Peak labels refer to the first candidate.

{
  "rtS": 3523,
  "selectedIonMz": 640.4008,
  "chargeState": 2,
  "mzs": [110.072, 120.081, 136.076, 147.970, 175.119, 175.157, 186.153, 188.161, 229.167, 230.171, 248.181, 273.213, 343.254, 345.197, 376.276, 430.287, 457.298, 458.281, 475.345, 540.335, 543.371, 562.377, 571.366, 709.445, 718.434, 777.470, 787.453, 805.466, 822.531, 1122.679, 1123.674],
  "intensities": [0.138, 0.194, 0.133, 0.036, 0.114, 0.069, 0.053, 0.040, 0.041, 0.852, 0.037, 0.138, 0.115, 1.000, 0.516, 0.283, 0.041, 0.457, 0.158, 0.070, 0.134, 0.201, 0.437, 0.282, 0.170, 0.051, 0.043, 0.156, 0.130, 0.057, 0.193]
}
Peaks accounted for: y1 = 376.276, y2 = 475.345, y3 = 562.377, y4 = 709.445, y5 = 822.531, b1 = 345.197, b2 = 458.281, b3 = 571.366, b4 = 718.434, b5 = 805.466, b5-H2O = 787.453, a2 = 430.287, a3 = 543.371, a5 = 777.470, imm(F) = 120.081, intact tag = 230.171
Call: [TMT6plex]-DIIFSVK[TMT6plex], 0.99
Modifications: a TMT 6/10/11-plex tag on the N-terminus and a TMT 6/10/11-plex tag on K7
Intensity explained: 80%
Cleavages seen: 6 of 6
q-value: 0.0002
Protein match: Pyruvate dehydrogenase E1 component subunit beta (pdhb, Q7T368)
Location: 348-354
Observed mass: 1278.787 Da
Residues the ladder does not order: none

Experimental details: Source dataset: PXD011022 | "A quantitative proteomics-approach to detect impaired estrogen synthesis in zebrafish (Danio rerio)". The origin of the sample is Danio rerio. Experimental condition: material: testis; time: 21 days exposure. The peptides result from digestion with trypsin. Spectrometer: Q Exactive.